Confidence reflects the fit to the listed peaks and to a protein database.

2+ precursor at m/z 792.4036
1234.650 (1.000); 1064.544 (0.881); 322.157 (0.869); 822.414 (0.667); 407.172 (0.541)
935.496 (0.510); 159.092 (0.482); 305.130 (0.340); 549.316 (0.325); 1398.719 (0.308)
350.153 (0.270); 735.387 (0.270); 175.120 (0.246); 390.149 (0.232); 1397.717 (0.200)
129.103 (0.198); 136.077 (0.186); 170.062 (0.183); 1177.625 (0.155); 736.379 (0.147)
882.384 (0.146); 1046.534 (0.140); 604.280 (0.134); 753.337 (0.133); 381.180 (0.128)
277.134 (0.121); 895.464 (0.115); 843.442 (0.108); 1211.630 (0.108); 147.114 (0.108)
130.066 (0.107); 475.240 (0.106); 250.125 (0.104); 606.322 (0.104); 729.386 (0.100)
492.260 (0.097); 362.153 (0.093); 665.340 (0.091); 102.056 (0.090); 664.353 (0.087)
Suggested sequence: WYGIELSADNFLR 99%
Precursor error: +9.2 ppm
Share of listed intensity explained: 71%
Bonds covered: 10 of 12
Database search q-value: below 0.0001
Source protein: dTDP-4-dehydrorhamnose 3,5-epimerase (rfbC, A0A4P6HKZ6)
Peaks accounted for: 102.06 [immonium E]; 136.08 [immonium Y]; 159.09 [immonium W]; 175.12 [y1]; 322.16 [a2]; 350.15 [b2]; 407.17 [b3]; 549.32 [y4]; 664.35 [y5]; 735.39 [y6]; 822.41 [y7]; 935.50 [y8]; 1046.53 [y9-H2O]; 1064.54 [y9]; 1177.63 [y10]; 1234.65 [y11]; 1397.72 [y12]; 1398.72 [y12 iso1]

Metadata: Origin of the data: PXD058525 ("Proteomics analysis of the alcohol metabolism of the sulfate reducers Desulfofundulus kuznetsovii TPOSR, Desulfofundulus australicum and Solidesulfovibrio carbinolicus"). Protease: trypsin. Measured on Orbitrap Exploris 480 (HCD).